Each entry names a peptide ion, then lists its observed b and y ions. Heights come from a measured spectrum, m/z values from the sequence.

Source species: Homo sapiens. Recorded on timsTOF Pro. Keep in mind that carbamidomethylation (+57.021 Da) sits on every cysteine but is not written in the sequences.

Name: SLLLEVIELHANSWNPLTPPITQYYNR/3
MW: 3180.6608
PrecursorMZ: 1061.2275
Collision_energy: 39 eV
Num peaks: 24
427.292 49 b4
452.225 84 y3
556.334 53 b5
576.296 100 y9++
626.820 85 y10++
655.403 86 b6
731.888 75 y12++
768.487 42 b7
844.395 50 y6
860.457 41 b15++
965.525 46 b17++
982.487 7 y16++
1016.049 42 b18++
1018.005 74 y17++
1054.532 36 y8
1143.077 46 y19++
1147.672 33 b10
1151.584 60 y9
1169.644 7 b21++
1207.598 53 y20++
1252.632 48 y10
1313.674 44 y22++
1365.716 44 y11
1462.769 47 y12

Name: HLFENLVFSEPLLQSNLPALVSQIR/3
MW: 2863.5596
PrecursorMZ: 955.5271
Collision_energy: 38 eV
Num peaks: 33
288.203 29 y2
321.156 50 b5++
398.219 31 b3
427.232 41 b7++
442.272 100 y8++
498.814 91 y9++
503.294 39 y4
599.351 42 y11++
602.362 16 y5
641.304 40 b5
657.330 68 b11++
663.380 31 y12++
715.446 42 y6
754.388 37 b6
770.414 51 b13++
786.483 31 y7
824.991 74 y15++
834.443 32 b14++
853.457 41 b7
877.959 31 b15++
883.536 87 y8
933.028 49 y17++
934.981 56 b16++
991.523 71 b17++
996.620 29 y9
1000.525 73 b8
1087.557 58 b9
1110.663 29 y10
1132.110 52 b20++
1181.644 47 b21++
1197.695 53 y11
1216.600 51 b10
1325.754 26 y12

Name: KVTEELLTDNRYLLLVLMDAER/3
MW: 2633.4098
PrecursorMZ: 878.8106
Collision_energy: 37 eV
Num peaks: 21
458.261 48 b4
490.226 66 y4
587.304 69 b5
621.266 48 y5
650.349 89 b11++
731.880 53 b12++
734.350 44 y6
788.422 93 b13++
803.443 44 y13++
833.419 52 y7
844.965 88 b14++
860.956 16 y14++
911.480 73 y15++
946.503 79 y8
951.041 21 b16++
1024.564 63 y17++
1029.546 47 b9
1059.587 59 y9
1089.085 66 y18++
1204.130 78 y20++
1253.665 100 y21++

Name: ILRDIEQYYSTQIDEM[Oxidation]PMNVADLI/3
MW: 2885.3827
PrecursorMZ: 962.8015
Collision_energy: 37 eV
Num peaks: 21
360.213 100 y3
498.303 61 b4
516.280 88 b8++
597.811 58 b9++
611.388 39 b5
644.361 58 y6
691.851 7 b11++
740.430 21 b6
755.880 56 b12++
812.422 68 b13++
868.489 46 b7
872.455 48 y8
1007.975 61 b16++
1031.552 39 b8
1122.022 80 b18++
1179.043 36 b19++
1194.615 18 b9
1263.560 46 y11
1264.096 63 b21++
1321.609 46 b22++
1376.644 14 y12

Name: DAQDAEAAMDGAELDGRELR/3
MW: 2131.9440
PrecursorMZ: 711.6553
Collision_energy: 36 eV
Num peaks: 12
288.203 9 y2
315.130 66 b3
501.194 92 b5
558.294 96 y10++
615.807 66 y11++
681.328 99 y12++
716.846 100 y13++
752.365 98 y14++
816.886 97 y15++
852.404 55 y16++
909.918 100 y17++
1560.612 9 b16

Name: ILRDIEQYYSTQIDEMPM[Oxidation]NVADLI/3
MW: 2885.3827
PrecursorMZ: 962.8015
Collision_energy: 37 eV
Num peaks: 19
360.213 42 y3
434.748 5 b7++
516.280 45 b8++
644.361 54 y6
812.422 100 b13++
868.489 15 b7
869.936 61 b14++
888.450 11 y8
934.457 38 b15++
999.977 50 b16++
1019.490 55 y9
1031.552 24 b8
1122.022 55 b18++
1194.615 46 b9
1228.577 66 b20++
1281.647 55 b10
1321.609 50 b22++
1378.151 28 b23++
1510.754 36 b12

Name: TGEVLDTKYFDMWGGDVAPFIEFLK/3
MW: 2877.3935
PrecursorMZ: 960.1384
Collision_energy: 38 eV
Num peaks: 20
260.197 95 y2
500.271 65 b5
536.308 54 y4
589.826 44 y10++
615.298 68 b6
635.304 67 b11++
649.392 48 y5
700.824 68 b12++
793.863 63 b13++
796.460 52 y6
805.408 71 y14++
893.513 73 y7
908.398 45 b16++
964.550 44 y8
1063.619 27 y9
1154.573 36 b10
1178.646 27 y10
1235.667 8 y11
1292.688 30 y12
1366.651 100 b24++

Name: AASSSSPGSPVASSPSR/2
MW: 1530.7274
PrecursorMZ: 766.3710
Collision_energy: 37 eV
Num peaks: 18
359.204 73 y3
404.178 55 b5
446.236 91 y4
491.210 63 b6
533.268 75 y5
588.262 45 b7
604.305 15 y6
732.316 100 b9
800.426 64 y8
887.458 48 y9
928.437 9 b11
944.480 59 y10
999.474 42 b12
1041.532 40 y11
1086.506 37 b13
1128.564 50 y12
1215.596 63 y13
1389.660 88 y15

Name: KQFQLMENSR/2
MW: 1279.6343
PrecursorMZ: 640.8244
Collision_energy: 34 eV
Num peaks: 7
505.237 69 y4
532.288 43 b4
636.277 7 y5
645.372 15 b5
749.361 51 y6
877.420 26 y7
1024.488 100 y8

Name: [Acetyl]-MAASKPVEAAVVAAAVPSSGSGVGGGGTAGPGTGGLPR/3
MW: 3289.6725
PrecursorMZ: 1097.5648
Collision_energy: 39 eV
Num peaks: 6
657.368 35 y7
1097.562 100 b25++
1097.564 74 y27++
1097.566 30 b11
1097.570 52 y13
1317.663 10 b31++

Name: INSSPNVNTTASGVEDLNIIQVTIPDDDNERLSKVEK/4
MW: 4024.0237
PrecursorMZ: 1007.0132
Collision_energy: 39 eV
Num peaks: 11
228.134 90 b2
712.362 86 b7
772.881 66 y13++
826.405 48 b8
829.423 84 y14++
879.947 100 y15++
927.453 86 b9
993.511 70 y17++
1050.053 9 y18++
1186.570 34 b12
1544.755 43 y13

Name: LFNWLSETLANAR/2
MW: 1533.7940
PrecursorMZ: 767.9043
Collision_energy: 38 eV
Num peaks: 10
375.203 81 b3
544.320 100 y5
561.282 59 b4
645.368 82 y6
674.366 40 b5
774.410 36 y7
861.442 71 y8
974.527 88 y9
1160.606 54 y10
1274.649 34 y11

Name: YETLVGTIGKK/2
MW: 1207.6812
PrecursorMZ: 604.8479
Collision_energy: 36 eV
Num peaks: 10
275.208 100 y2
293.113 75 b2
507.245 43 b4
603.382 76 y6
606.313 8 b5
702.451 76 y7
815.535 68 y8
877.467 8 b8
916.583 45 y9
1045.625 27 y10